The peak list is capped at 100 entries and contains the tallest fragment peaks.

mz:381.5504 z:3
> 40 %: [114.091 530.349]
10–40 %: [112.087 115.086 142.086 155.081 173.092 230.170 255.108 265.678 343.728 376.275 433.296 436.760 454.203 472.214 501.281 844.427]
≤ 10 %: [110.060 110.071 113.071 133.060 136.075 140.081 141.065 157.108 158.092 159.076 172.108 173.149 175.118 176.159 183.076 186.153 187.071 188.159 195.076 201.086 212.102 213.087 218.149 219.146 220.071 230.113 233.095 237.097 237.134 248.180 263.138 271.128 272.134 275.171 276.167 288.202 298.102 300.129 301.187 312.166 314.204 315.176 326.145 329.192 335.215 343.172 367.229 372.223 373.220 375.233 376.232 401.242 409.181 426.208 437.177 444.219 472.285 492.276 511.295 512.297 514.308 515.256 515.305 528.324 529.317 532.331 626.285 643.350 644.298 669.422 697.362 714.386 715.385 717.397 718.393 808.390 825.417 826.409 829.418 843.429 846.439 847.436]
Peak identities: 114.091 = a1, 530.349 = y3, 433.296 = y2, 343.728 = y4++, 230.170 = intact tag, 142.086 = b1, 376.275 = y1, 265.678 = y3++, 501.281 = y7++, 155.081 = internal-PG, 436.760 = y6++, 112.087 = immonium R-NH3, 173.092 = internal-EA-CO, 472.214 = internal-EADR, 401.242 = y5++, 335.215 = y4-NH3++, 343.172 = internal-ADR, 183.076 = internal-EA-H2O, 492.276 = y7-H2O++, 272.134 = internal-DR, 669.422 = y4-NH3, 187.071 = internal-AD, 426.208 = internal-DRPG, 201.086 = internal-EA, 159.076 = internal-AD-CO, 271.128 = b2
First choice: (+42.01)-VEADRPGK(+229.16)
How sure: near certain, 99%
Elemental formula: C46[13C]4H84N13[15N]O16 | Precursor mass error: -0.0 ppm | Explained intensity: 63% | Precursor neutral mass: 1141.629 Da | Residues the ladder does not order: none

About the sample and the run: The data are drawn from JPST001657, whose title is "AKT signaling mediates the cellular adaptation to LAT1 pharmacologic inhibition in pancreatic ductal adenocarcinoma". Derived from Homo sapiens. The sample was digested using trypsin. The spectra were recorded on Q Exactive.